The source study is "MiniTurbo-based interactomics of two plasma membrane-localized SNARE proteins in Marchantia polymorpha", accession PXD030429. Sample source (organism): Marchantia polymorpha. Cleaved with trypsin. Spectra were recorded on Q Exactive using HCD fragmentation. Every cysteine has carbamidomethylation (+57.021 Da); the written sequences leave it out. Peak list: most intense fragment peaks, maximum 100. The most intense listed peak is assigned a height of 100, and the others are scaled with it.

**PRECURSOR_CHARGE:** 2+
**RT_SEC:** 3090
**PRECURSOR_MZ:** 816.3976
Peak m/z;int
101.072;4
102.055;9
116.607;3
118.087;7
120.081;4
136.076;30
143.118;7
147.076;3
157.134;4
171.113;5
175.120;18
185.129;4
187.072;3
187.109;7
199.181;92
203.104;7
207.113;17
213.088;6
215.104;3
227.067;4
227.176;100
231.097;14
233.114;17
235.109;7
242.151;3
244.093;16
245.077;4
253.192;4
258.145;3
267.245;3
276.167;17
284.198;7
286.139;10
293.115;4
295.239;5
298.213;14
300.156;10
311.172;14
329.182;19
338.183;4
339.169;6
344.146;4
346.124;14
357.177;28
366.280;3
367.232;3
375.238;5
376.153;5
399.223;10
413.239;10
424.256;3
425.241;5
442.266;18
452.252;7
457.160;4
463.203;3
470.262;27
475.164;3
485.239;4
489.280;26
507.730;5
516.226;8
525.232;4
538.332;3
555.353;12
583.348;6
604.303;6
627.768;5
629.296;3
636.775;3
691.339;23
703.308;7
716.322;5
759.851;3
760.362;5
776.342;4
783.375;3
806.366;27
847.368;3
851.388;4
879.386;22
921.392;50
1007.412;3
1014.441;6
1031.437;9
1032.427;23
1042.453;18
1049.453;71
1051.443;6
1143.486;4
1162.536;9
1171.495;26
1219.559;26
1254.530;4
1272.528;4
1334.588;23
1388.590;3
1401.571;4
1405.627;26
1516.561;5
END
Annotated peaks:
ion	m/z
y1 +R	175.120
y2 +T	276.167
y3 +V	375.238
y4 +N	489.280
y5 +D	604.303
y6 +S	691.339
y7 +D	806.366
y8 +D	921.392
y9 +Q	1049.453
y9 2+	525.232
y10 +I	1162.536
y11 +G	1219.559
y12 +D	1334.588
y13 +A	1405.627
y13 2+	703.308
y14 2+ +L	759.851
b2 +IL	227.176
b3 +A	298.213
b4 +D	413.239
b5 +G	470.262
b6 +I	583.348
y9-H2O	1031.437
y9-NH3	1032.427
y9-H2O 2+	516.226
y13-NH3	1388.590
b5-H2O	452.252
a2	199.181
a5	442.266
a6	555.353
internal GI-CO	143.118
internal LA-CO	157.134
internal GI	171.113
internal LA	185.129
internal AD	187.072
internal IQ	242.151
internal QD	244.093
internal DGI	286.139
internal LAD	300.156
internal IQD	357.177
immonium Q	101.072
Top candidate: ILADGIQDDSDNVTR (confidence 99%)
Formula: C66H110N20O28; Calculated monoisotopic mass: 1630.7798 Da; Bonds covered: 14 of 14; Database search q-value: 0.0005; Observed mass: 1630.781 Da